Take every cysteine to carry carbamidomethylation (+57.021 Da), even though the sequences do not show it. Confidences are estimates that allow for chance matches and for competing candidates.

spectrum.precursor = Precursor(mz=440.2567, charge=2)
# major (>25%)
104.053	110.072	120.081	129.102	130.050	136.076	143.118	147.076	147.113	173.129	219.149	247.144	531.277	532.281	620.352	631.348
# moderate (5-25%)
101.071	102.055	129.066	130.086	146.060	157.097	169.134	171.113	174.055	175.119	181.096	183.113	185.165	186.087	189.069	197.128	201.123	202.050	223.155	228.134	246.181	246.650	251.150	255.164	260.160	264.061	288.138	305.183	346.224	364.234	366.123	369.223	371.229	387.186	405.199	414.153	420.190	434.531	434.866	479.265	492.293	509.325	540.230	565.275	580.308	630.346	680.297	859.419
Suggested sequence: HILQQLQ
Match confidence: 0.95
Molecular formula: C39H66N12O11 | Theoretical neutral mass: 878.4974 Da | Protein: Small ribosomal subunit protein eS19x (RPS19C, Q9FNP8) | Taxon: Arabidopsis thaliana | Precursor neutral mass: 878.499 Da | Peptide ends: one end was not made by the enzyme
Fragment ions:
m/z 101.07: imm. Q
m/z 110.07: imm. H
m/z 129.07: y1-18
m/z 130.05: y1-17
m/z 147.08: y1
m/z 223.16: a2
m/z 246.65: b4(2+)
m/z 251.15: b2
m/z 260.16: y2
m/z 346.22: b3-18
m/z 364.23: b3
m/z 492.29: b4
m/z 620.35: b5

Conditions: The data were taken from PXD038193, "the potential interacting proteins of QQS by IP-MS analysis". Organism(s): Arabidopsis thaliana. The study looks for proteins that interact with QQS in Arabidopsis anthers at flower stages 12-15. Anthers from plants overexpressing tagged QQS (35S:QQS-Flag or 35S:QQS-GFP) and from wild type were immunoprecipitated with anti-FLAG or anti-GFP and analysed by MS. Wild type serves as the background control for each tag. Conditions of this sample: material: anthers; time: flower stage 12-15; genotype: QQS overexpression (35S:QQS-GFP); extract: anti-GFP immunoprecipitation. Peptides were generated by digestion with trypsin. Mass spectrometer: LTQ. Fragmentation method: HCD.